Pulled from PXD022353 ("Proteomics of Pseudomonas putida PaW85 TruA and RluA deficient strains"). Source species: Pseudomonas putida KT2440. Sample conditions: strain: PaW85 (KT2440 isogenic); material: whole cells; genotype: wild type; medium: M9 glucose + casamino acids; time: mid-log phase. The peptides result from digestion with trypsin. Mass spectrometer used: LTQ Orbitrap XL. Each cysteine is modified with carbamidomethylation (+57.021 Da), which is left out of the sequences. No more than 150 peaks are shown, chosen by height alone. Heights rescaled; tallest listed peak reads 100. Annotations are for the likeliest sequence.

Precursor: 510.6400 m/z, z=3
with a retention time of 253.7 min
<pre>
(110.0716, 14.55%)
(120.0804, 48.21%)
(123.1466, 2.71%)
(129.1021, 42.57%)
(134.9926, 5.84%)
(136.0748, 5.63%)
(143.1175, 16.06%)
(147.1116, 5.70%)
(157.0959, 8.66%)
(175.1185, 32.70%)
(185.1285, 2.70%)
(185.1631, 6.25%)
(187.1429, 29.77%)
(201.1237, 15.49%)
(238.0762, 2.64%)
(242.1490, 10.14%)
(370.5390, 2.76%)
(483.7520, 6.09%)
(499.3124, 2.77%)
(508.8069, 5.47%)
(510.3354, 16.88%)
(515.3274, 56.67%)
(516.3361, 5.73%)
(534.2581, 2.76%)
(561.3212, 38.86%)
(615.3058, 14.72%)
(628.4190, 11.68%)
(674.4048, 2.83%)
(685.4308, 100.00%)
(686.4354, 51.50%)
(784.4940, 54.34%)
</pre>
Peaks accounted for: y1 at 175.1185; y4 at 515.3274; y5 at 628.4190; y6 at 685.4308; y7 at 784.4940; b5 at 534.2581; b6-H2O at 615.3058; a2 at 143.1175; internal-VG-CO at 129.1021; internal-VG at 157.0959; imm F at 120.0804; y6 M+1 at 686.4354
ID: LGTFDVLVGINLLR, probability 90%
Modifications: none; Error: +0.3 ppm; Cleavages seen: 6 of 13; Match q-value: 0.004; Protein match: UvrABC system protein B (uvrB, Q88LF9); Location: 492-505; Species: Pseudomonas putida; Stretches of unproven order: L1-D5, V6-L7, N11-L13